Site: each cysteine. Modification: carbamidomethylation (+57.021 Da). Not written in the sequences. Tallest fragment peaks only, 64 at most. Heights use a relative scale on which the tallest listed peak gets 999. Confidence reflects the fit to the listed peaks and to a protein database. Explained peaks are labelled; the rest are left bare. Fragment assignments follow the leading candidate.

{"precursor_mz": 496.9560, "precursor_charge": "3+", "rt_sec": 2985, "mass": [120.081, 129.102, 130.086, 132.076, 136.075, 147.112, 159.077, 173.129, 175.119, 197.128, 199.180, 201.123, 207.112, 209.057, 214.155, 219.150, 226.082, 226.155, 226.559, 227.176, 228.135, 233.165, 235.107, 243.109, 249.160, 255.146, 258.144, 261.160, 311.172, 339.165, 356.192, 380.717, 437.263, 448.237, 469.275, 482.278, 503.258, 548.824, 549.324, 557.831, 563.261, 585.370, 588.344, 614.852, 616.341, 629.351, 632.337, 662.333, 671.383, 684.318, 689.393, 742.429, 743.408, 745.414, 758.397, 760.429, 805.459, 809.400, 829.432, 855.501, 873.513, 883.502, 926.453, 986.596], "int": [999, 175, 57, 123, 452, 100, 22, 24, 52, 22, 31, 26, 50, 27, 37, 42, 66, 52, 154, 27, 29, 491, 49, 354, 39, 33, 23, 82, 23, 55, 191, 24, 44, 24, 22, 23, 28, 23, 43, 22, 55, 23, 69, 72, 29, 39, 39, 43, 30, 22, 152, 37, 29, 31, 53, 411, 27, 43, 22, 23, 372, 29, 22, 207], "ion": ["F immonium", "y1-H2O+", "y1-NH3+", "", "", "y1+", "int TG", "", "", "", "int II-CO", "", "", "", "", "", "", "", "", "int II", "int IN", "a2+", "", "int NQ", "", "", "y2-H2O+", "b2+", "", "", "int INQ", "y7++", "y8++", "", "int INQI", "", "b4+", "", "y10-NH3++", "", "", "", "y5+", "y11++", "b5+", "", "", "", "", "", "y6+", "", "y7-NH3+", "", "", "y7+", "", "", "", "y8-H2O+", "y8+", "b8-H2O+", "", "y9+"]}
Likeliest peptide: FINQIIATGRVEK (prob. 99%)
PTMs: none
Elemental formula: C67H113N19O19
Calculated monoisotopic mass: 1487.8460 Da
Precursor mass error: +0.1 ppm
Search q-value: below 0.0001
Neutral mass: 1487.846 Da

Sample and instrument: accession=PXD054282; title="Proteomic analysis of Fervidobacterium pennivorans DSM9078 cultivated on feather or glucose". Sample origin: Fervidobacterium pennivorans DSM 9078. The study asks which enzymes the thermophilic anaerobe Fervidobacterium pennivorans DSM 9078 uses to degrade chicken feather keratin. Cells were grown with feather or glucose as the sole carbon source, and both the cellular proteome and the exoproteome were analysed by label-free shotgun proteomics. Experimental condition: strain: DSM 9078; genome: CP003260. Protease: trypsin. The peptides were measured on Orbitrap Exploris 480.